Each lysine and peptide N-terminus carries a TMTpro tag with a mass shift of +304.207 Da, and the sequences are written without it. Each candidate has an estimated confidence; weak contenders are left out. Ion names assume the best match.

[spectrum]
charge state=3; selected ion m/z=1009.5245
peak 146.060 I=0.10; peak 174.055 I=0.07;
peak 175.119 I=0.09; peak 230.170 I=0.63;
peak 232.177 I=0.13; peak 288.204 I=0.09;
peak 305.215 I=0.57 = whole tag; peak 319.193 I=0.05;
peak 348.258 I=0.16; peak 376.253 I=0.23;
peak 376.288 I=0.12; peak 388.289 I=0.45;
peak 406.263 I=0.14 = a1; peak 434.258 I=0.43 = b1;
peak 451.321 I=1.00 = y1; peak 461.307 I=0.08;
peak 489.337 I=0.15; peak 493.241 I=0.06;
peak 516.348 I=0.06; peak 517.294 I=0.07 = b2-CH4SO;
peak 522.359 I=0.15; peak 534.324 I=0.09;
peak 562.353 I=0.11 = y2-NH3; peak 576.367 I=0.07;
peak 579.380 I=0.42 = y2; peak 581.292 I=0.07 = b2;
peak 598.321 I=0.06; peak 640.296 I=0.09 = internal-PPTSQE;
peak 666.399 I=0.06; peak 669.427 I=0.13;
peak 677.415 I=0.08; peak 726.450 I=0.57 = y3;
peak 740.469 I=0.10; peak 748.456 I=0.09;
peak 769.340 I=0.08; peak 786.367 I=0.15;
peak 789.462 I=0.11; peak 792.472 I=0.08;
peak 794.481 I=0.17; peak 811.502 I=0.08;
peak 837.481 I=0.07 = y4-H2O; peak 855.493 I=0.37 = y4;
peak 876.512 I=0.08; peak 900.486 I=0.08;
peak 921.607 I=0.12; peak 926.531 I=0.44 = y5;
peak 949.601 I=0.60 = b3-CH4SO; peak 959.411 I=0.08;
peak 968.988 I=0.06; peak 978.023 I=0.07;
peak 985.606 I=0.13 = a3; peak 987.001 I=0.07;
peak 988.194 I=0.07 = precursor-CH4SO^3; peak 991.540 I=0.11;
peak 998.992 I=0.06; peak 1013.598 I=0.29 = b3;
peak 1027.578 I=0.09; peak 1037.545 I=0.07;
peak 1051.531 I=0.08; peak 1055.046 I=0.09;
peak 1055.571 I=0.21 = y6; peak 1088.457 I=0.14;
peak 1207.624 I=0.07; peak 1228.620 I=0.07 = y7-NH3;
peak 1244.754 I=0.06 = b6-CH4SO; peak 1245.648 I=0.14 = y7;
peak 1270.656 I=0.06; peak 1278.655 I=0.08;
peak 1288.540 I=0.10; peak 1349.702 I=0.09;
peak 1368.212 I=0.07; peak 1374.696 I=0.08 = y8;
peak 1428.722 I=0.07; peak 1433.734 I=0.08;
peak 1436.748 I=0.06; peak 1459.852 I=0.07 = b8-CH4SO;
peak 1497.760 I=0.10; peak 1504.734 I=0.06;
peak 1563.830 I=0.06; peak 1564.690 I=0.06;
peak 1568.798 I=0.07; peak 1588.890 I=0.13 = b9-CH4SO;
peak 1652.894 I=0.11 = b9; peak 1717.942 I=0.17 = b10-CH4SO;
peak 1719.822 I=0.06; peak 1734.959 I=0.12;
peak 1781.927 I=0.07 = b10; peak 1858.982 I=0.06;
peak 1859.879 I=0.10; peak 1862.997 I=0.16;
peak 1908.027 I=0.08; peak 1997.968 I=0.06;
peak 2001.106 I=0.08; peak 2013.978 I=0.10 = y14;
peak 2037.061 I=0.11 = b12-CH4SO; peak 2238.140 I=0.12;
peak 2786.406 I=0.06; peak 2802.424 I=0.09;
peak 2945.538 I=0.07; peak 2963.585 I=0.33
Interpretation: EM[Oxidation]KPPTSQEEW[Trp->Kynurenin]EAEFQK
ID confidence: strong, 90%
PTMs: oxidation on M2 and oxidation to kynurenine on W11 | Formula: C115[13C]21H211N25[15N]6O43S | Theoretical neutral mass: 3025.5524 Da | Precursor error: -0.3 ppm | Share of listed intensity explained: 47% | Bonds covered: 11 of 16 | Protein: Heme A synthase COX15 (Cox15, Q8BJ03) | Residues the ladder does not order: P4-E9

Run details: The biological material was derived from Mus musculus. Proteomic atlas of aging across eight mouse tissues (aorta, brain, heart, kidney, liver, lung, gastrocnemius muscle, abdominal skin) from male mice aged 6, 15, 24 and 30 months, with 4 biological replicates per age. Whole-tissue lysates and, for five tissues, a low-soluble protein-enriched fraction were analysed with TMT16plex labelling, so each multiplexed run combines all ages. Digestion protease: trypsin. Instrument of acquisition: Orbitrap Fusion Lumos.